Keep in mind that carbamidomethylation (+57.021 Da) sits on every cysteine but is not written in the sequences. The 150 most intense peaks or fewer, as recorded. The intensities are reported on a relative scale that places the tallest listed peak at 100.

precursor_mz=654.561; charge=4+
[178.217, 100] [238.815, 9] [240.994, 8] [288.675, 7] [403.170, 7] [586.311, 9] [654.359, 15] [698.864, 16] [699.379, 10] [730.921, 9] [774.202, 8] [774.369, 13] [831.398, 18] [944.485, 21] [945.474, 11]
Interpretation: EDSGWELK[GG]CPGAAGVLGPHTEYK
P(correct): 60%
Matched peaks:
y8: 944.485
y7: 831.398
y14++: 698.864
y6: 774.369
y11++: 586.311

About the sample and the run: This one is from Homo sapiens. Conditions of this sample: strain: HEK293T; material: cells; genotype: mysterin ATPase mutant (K2426A/K2775A) overexpression; extract: K-ε-GG ubiquitin remnant peptide enrichment. The protease used was trypsin. How were the spectra acquired? On Orbitrap Fusion Lumos, using HCD.